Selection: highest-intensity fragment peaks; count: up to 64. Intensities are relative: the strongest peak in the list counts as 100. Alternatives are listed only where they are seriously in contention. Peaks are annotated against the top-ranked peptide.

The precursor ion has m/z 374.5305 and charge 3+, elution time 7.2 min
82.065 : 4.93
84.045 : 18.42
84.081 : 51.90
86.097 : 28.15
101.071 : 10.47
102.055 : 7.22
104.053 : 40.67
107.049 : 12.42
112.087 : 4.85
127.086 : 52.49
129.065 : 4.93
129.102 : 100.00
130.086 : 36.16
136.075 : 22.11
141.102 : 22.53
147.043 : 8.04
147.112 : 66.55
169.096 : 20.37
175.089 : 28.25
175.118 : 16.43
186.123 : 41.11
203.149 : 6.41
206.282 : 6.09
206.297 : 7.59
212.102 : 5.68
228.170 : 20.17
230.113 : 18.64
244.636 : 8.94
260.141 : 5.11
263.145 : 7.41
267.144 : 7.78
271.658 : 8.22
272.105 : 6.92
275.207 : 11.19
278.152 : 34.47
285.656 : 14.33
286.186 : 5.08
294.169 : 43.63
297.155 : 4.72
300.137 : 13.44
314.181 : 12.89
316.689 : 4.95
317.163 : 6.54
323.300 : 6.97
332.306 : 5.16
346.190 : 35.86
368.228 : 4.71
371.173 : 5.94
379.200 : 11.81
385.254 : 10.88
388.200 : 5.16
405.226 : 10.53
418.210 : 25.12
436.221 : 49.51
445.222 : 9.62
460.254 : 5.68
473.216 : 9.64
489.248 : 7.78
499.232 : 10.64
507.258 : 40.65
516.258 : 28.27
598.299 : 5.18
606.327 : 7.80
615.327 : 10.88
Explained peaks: 84.045 (immonium Q-NH3), 84.081 (immonium K-NH3), 101.071 (immonium Q), 104.053 (immonium M), 129.102 (y1-H2O), 130.086 (y1-NH3), 147.112 (y1), 175.089 (a2), 212.102 (internal AGT-H2O), 230.113 (internal AGT), 260.141 (y2-H2O), 278.152 (y2), 371.173 (b3-NH3), 379.200 (y3), 388.200 (b3), 418.210 (y4-H2O), 436.221 (y4), 445.222 (internal MK[Carbamidomethyl]Q), 460.254 (y8++), 489.248 (y5-H2O), 499.232 (b4-NH3), 507.258 (y5), 516.258 (b4), 598.299 (b5-NH3), 606.327 (y6), 615.327 (b5)
Candidate sequences:
- AMK[Carbamidomethyl]QVAGTMK - 0.90
Mods: carbamidomethylation on K3
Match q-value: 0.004
Protein's organism: Mus musculus
Observed mass: 1120.570 Da

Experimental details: Biological source: Mus musculus. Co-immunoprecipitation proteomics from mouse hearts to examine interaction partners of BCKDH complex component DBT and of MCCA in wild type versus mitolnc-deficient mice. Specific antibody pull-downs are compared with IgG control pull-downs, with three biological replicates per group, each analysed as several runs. Conditions of this sample: treatment: anti-DBT antibody pull-down. Protein cleavage by trypsin. Spectra were acquired by HCD fragmentation; the instrument was Q Exactive.